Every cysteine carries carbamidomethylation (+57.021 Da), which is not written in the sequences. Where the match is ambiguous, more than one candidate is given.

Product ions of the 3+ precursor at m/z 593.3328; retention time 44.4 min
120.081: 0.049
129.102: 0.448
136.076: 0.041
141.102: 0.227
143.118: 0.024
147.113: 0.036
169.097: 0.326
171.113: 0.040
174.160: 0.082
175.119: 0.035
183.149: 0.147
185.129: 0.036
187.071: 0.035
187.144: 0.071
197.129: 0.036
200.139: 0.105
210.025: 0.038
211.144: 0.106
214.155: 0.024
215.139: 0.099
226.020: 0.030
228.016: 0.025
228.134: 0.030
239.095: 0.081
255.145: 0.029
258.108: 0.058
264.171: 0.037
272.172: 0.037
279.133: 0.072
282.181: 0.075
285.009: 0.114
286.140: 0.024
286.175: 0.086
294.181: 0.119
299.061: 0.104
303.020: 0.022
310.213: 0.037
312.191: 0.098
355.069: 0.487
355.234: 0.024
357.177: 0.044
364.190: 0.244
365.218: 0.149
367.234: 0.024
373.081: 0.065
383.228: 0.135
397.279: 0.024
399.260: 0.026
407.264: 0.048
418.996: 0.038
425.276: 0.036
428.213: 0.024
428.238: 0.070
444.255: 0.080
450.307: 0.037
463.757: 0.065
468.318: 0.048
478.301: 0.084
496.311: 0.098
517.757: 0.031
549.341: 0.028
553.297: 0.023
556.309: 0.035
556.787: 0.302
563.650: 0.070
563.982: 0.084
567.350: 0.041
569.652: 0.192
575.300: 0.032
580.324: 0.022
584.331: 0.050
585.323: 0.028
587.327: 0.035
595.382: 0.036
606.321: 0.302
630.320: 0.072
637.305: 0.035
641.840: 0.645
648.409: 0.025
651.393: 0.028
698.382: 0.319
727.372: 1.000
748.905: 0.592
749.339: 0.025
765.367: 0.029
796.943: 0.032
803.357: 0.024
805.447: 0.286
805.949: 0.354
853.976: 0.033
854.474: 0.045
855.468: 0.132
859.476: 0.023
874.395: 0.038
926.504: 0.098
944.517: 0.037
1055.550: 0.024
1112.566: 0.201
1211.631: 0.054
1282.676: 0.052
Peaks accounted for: 141.102 is a2, 143.118 is int. AV-CO, 169.097 is b2, 171.113 is int. AV, 175.119 is y1, 183.149 is int. PL-CO, 185.129 is int. IA, 187.071 is int. GE, 187.144 is int. LT-CO, 197.129 is int. LT-H2O, 200.139 is int. AK, 211.144 is int. PL, 215.139 is int. LT, 228.134 is int. AVG, 255.145 is y2-NH3, 258.108 is int. GEA, 264.171 is b3-H2O, 272.172 is y2, 282.181 is b3, 286.140 is int. VGE, 286.175 is int. TIA, 294.181 is int. PLT-H2O, 312.191 is int. PLT, 355.234 is a4, 357.177 is int. AVGE, 364.190 is y7^2+, 365.218 is b4-H2O, 383.228 is b4, 399.260 is int. LTIA, 425.276 is int. PLTI, 428.238 is y8^2+, 444.255 is y4, 463.757 is y9^2+, 468.318 is a5, 478.301 is b5-H2O, 496.311 is b5, 549.341 is b6-H2O, 556.787 is y11^2+, 567.350 is b6, 569.652 is y17^3+, 587.327 is parent-H2O^3+, 595.382 is int. PLTIAV, 606.321 is y12^2+, 630.320 is y6, 641.840 is y13^2+, 648.409 is b7-H2O, 698.382 is y14^2+, 727.372 is y7, 748.905 is y15^2+, 805.447 is y16^2+, 805.949 is y16^2+ 13C, 853.976 is y17^2+, 854.474 is y17^2+ 13C, 855.468 is y8, 926.504 is y9, 1055.550 is y10, 1112.566 is y11, 1211.631 is y12, 1282.676 is y13
Match: APLTIAVGEAKPGETAPR, very strong
Modified residues: none | Chemical formula: C78H132N22O25 | Calculated monoisotopic mass: 1776.9734 Da | Mass error: +1.8 ppm | Share of listed intensity explained: 75% | Bond coverage: 15 of 17 | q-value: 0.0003 | From protein: Long-chain fatty acid-CoA ligase (FAA4, A0A1D8PU56) | Location: 2-19 | Organism: Candida albicans | Neutral mass: 1776.977 Da | Stretches of unproven order: G13-E14, T15-A16

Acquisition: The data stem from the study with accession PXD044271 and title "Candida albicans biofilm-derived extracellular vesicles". The sample was prepared from Candida albicans. Sample conditions: strain: SC5314; material: biofilm-derived extracellular vesicles; medium: RPMI 1640 with HEPES; time: 48 h biofilm growth. Protease: trypsin. The spectra were recorded on Q Exactive HF.